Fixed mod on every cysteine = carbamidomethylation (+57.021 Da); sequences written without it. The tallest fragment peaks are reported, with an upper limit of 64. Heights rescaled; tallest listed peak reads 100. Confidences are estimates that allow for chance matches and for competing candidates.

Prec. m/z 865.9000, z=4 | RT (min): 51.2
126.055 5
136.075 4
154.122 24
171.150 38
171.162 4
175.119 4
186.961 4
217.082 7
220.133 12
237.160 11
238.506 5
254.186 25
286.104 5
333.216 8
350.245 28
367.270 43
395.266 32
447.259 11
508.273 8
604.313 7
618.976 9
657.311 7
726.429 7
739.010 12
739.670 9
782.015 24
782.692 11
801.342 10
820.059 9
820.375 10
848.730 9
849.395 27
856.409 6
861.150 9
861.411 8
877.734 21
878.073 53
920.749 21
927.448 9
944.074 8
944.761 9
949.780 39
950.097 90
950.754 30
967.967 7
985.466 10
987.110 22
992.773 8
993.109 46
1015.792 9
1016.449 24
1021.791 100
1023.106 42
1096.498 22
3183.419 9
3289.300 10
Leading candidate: RQLSESESSLEMDDERYFNEMSAQGLRPR
Probability: 90%
Modifications: none
Chemical formula: C142H226N44O53S2
Calculated monoisotopic mass: 3459.5783 Da
Error: -2.1 ppm
Source protein: Coiled-coil domain-containing protein 6 (CCDC6, Q16204)
Residues: 320-348
Ion assignments:
  175.119 y1
  726.429 y6
  508.273 y9²⁺
  927.448 y15²⁺
  739.010 y18³⁺
  782.015 y19³⁺
  848.730 y21³⁺
  877.734 y22³⁺
  920.749 y23³⁺
  992.773 y25³⁺
  1021.791 y26³⁺
  861.411 parent-H2O⁴⁺
  136.075 imm Y
  878.073 y22³⁺+i

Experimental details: The sample originates from Homo sapiens. The fragmentation method was HCD.